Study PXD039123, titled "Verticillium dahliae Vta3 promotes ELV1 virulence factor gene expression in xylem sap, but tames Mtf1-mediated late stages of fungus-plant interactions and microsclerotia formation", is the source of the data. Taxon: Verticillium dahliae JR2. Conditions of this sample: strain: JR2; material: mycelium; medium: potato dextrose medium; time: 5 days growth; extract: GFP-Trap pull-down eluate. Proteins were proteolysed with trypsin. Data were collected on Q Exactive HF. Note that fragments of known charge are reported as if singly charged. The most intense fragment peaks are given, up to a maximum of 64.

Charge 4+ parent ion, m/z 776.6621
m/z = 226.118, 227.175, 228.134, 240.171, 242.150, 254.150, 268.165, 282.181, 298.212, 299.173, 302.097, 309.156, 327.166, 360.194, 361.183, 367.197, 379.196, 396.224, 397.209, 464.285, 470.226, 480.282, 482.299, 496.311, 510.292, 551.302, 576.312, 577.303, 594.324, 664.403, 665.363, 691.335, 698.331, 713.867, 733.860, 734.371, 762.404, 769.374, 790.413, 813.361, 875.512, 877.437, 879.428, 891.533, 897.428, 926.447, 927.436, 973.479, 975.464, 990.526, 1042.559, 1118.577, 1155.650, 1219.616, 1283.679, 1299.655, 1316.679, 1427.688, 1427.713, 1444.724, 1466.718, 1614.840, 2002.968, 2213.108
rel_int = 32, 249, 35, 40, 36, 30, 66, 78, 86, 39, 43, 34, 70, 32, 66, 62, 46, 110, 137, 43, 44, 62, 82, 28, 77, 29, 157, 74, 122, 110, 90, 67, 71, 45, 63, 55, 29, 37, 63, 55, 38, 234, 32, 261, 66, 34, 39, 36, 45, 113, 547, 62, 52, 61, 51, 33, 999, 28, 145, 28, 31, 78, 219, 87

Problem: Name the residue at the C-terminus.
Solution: That is arginine (R).

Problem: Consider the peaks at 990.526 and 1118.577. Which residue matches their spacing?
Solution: Spacing 128.051 -> glutamine (Q), residue mass 128.059.

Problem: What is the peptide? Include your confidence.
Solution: ILAPTPAINPLGSDEGLQPTQLSVDSKGER (confidence 0.99)

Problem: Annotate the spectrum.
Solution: {"internal QP": 226.118, "b2": 227.175, "internal IN": 228.134, "internal LQ": 242.150, "internal PLG": 268.165, "internal LAP": 282.181, "b3": 298.212, "internal AIN": 299.173, "internal DEG": 302.097, "internal QPT-H2O": 309.156, "internal QPT": 327.166, "y3": 361.183, "internal APTP": 367.197, "internal PAIN": 396.224, "internal PLGSD": 470.226, "internal PTPAI": 480.282, "b5": 496.311, "y5": 576.312, "internal PTPAIN": 594.324, "b7": 664.403, "y6": 691.335, "y13-H2O++": 713.867, "y7": 790.413, "y8": 877.437, "b9": 891.533, "y18++": 973.479, "y9": 990.526, "y10": 1118.577, "y11": 1219.616, "y12-NH3": 1299.655, "y12": 1316.679, "y13-NH3": 1427.713, "y13": 1444.724, "y15": 1614.840, "y19": 2002.968, "y21": 2213.108}